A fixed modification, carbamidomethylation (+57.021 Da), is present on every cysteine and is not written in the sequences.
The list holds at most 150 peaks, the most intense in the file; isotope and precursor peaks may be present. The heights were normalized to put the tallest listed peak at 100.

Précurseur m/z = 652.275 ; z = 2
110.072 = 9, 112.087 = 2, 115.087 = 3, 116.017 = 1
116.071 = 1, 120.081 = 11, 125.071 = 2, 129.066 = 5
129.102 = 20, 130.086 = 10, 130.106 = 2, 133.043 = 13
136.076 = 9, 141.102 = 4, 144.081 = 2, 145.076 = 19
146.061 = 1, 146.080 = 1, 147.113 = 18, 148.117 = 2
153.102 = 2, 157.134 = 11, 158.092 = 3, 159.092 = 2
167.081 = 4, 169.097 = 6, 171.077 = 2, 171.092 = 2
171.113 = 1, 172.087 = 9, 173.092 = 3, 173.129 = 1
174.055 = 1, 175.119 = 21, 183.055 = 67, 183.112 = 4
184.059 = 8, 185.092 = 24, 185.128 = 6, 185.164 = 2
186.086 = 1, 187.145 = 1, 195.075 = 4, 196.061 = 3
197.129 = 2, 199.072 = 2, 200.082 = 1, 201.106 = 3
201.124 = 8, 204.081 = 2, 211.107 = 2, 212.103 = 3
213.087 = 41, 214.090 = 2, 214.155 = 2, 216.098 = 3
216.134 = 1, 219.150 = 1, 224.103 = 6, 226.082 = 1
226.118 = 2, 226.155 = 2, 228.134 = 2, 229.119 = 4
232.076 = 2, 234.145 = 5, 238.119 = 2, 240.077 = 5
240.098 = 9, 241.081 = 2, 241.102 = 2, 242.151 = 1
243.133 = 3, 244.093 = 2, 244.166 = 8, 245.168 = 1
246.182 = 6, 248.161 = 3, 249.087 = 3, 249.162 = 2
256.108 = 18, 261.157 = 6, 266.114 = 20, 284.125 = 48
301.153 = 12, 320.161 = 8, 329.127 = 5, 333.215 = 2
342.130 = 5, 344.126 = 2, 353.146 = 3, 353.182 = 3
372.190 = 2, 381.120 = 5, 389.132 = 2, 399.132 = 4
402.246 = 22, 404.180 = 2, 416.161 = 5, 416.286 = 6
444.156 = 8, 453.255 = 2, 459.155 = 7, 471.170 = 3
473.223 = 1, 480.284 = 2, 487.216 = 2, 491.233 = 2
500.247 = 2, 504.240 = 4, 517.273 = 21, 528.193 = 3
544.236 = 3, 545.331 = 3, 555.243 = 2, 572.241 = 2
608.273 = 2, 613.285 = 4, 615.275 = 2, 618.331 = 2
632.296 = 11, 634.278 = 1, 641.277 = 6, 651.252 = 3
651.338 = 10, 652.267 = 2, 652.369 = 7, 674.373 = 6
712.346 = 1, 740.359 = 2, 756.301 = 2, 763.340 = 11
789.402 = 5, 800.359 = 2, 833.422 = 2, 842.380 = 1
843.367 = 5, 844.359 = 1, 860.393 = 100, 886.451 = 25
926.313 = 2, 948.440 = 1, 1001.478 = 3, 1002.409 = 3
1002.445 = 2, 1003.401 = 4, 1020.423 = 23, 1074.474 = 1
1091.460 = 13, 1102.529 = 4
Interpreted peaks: 112.087 -> R-NH3 immonium, 133.043 -> C(cam) immonium, 141.102 -> int(PA-CO), 158.092 -> y1-NH3, 169.097 -> int(PA), 175.119 -> y1, 185.092 -> a2, 195.075 -> b2-H2O, 201.124 -> int(DI-CO), 204.081 -> int(AC-CO), 213.087 -> b2, 214.090 -> b2 isotope, 228.134 -> int(IN), 229.119 -> int(DI), 232.076 -> int(AC), 266.114 -> b3-H2O, 284.125 -> b3, 329.127 -> int(PAC), 344.126 -> int(PMD), 389.132 -> int(CPM), 402.246 -> y3, 416.161 -> a4, 444.156 -> b4, 459.155 -> int(PMDD), 500.247 -> y4-NH3, 517.273 -> y4, 572.241 -> int(PMDDI), 615.275 -> y5-NH3, 632.296 -> y5, 763.340 -> y6, 842.380 -> y7-H2O, 843.367 -> y7-NH3, 860.393 -> y7, 1002.409 -> y8-H2O, 1003.401 -> y8-NH3, 1020.423 -> y8, 1091.460 -> y9
Interpretation: DPACPMDDINR (prob. 0.99)
Formula: C51H82N16O20S2; Calculated mass: 1302.5333 Da; Bonds covered: 8 of 10; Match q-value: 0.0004; Stretches of unproven order: D1-P2, I9-N10

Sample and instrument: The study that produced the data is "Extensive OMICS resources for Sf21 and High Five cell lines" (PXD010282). The study covers Spodoptera frugiperda and Trichoplusia ni. The digesting enzyme was trypsin. Multiply charged fragments may be listed at their singly charged m/z, since the data were charge-deconvoluted.